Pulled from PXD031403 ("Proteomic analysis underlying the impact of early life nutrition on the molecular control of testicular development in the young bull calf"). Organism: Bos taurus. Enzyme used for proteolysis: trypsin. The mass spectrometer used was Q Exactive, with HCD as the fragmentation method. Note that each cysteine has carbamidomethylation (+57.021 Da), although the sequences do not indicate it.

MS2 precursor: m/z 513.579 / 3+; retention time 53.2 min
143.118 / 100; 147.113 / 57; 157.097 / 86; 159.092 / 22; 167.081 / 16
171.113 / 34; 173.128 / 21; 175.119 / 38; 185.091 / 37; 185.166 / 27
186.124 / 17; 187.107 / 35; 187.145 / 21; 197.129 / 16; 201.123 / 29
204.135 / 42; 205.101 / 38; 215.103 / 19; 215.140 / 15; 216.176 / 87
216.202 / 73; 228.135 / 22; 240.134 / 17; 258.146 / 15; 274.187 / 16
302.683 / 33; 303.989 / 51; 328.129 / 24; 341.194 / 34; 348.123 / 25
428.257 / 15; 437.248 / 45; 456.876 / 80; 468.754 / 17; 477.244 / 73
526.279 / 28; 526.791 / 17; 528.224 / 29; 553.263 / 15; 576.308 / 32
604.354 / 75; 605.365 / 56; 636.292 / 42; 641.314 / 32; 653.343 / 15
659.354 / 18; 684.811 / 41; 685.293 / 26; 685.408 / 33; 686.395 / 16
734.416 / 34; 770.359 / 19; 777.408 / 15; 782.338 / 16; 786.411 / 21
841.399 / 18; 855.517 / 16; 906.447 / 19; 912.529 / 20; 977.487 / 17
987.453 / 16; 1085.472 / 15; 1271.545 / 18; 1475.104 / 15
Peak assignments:
ion	m/z
y1	147.113
y2	204.135
y3	341.194
y5	641.314
y6	770.359
y7	841.399
y9	1085.472
y11	1271.545
y11(2+)	636.292
y12(2+)	684.811
y12(3+)	456.876
b2	171.113
y2-H2O	186.124
y2-NH3	187.107
a2	143.118
imm. W	159.092
Peptide call: GIPSVEDAENWHGK (almost certain)
Mods: none; Elemental formula: C67H99N19O23; Monoisotopic mass: 1537.7161 Da; Bonds covered: 9 of 13; Protein match: Transketolase-like protein 1 (TKTL1, Q2NL26); Residues: 221-234; Protein's organism: Bos taurus; Stretches of unproven order: G1-I2, S4-V5, E6-D7, N10-W11